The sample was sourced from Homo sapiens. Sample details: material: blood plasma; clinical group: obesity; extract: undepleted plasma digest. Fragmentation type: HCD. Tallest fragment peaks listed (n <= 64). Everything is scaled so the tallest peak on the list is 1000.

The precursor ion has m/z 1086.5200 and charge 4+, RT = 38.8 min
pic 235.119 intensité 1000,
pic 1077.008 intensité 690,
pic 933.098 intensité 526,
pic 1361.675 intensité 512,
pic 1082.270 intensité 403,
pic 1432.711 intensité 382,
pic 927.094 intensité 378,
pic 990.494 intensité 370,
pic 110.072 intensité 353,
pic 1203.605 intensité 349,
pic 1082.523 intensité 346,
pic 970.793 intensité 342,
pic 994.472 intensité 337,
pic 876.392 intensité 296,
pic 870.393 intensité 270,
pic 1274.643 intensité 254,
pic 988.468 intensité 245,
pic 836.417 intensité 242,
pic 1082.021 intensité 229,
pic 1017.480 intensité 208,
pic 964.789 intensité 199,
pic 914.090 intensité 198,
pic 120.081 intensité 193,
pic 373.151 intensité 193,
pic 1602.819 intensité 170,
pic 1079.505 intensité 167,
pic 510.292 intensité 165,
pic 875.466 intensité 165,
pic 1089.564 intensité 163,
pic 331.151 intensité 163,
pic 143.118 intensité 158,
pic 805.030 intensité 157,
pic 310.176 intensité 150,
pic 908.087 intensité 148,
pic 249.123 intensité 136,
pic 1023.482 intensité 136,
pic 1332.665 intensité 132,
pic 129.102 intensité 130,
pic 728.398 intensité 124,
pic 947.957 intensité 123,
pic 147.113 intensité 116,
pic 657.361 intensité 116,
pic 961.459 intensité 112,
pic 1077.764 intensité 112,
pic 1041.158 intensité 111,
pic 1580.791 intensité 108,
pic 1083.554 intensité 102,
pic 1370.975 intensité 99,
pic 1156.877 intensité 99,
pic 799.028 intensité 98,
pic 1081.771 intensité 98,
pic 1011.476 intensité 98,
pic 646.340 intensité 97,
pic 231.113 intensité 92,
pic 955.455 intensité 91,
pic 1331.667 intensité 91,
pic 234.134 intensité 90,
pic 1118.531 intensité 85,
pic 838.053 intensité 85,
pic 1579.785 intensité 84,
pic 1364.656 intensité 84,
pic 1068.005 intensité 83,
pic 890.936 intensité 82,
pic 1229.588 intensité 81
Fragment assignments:
235.119: b2+
1361.675: y12+
1082.270: precursor-NH3++++
1432.711: y13+
990.494: y8+
110.072: immonium H
1203.605: y10+
1082.523: precursor-NH3++++ M+1
1274.643: y11+
1082.021: precursor-H2O++++
120.081: immonium F
1602.819: y15+
510.292: y4+
875.466: y7+
1089.564: y9+
331.151: b3-H2O+
310.176: y2+
129.102: y1-H2O+
728.398: y6+
147.113: y1+
657.361: y5+
1156.877: b32+++
1118.531: b31+++
Peptide call: HPNSPLDEEN(deam)LTQENQDRGTHVDLGLASANVDFAFSLYK [25%]; else HPNSPLDEENLTQEN(deam)QDRGTHVDLGLASANVDFAFSLYK [20%]; else HPNSPLDEENLTQ(deam)ENQDRGTHVDLGLASANVDFAFSLYK [20%]; else HPNSPLDEENLTQENQ(deam)DRGTHVDLGLASANVDFAFSLYK [15%]
Positional isomers that this scan does not fully resolve.